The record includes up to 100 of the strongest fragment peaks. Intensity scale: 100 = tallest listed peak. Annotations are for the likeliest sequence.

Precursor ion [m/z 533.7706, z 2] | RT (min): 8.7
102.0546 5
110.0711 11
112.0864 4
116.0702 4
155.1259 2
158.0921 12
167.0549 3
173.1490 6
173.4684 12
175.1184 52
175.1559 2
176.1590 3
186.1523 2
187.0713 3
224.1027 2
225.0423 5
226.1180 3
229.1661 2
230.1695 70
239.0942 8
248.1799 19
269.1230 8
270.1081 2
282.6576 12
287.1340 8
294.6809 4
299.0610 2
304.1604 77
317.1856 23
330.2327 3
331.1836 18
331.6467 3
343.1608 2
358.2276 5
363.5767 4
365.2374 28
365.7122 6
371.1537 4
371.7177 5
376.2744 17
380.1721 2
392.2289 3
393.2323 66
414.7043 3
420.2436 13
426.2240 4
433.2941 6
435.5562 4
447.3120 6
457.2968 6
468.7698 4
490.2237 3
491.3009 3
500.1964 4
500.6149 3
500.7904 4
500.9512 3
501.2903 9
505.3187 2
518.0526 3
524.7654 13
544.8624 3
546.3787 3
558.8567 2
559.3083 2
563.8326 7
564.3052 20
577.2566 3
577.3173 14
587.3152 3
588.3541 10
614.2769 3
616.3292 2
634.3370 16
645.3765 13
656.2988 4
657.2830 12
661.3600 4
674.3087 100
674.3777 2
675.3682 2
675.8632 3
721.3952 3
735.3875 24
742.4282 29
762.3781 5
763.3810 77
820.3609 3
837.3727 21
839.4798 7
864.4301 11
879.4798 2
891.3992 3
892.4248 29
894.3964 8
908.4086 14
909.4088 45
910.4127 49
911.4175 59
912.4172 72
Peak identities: y1 +R = 175.1184 | y2 +E = 304.1604 | y4 +GE = 490.2237 | y5 +S = 577.2566 | y6 +P = 674.3087 | b1 +(tmt)-Y = 393.2323 | b3 +PS = 577.3173 | b4 +G = 634.3370 | b5 +E = 763.3810 | b6 +E = 892.4248 | y1-NH3 = 158.0921 | y2-NH3 = 287.1340 | y6-H2O = 656.2988 | y6-NH3 = 657.2830 | b3-H2O = 559.3083 | b4-H2O = 616.3292 | a1 = 365.2374 | a5 = 735.3875 | a6 = 864.4301 | precursor-H2O++ = 524.7654 | PSGE internal = 371.1537 | PSGEE internal = 500.1964 | E immonium = 102.0546 | R-NH3 immonium = 112.0864 | cleaved tag = 230.1695
First choice: (tmt)-YPSGEER
Chance of being right: 0.99
Chemical formula: C43[13C]4H72N11[15N]O16; Matched intensity: 49%; Bonds covered: 6 of 6; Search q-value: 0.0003; From protein: Oxidoreductase-like protein (CTHT_0050220, G0SBG8); Protein positions: 777-783; Protein's organism: Chaetomium thermophilum; Observed mass: 1065.527 Da; Stretches of unproven order: none

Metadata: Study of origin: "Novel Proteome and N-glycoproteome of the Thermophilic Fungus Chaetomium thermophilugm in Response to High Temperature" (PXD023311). Taxon: Thermochaetoides thermophila. Conditions of this sample: strain: CGMCC 3.17990; material: mycelium; medium: CCM medium; time: 3 days growth; temperature: 30, 50 and 55 °C mixed in one TMT set; fraction: 1. Digestion was done with trypsin. Acquisition details: instrument Q Exactive Plus, fragmentation HCD.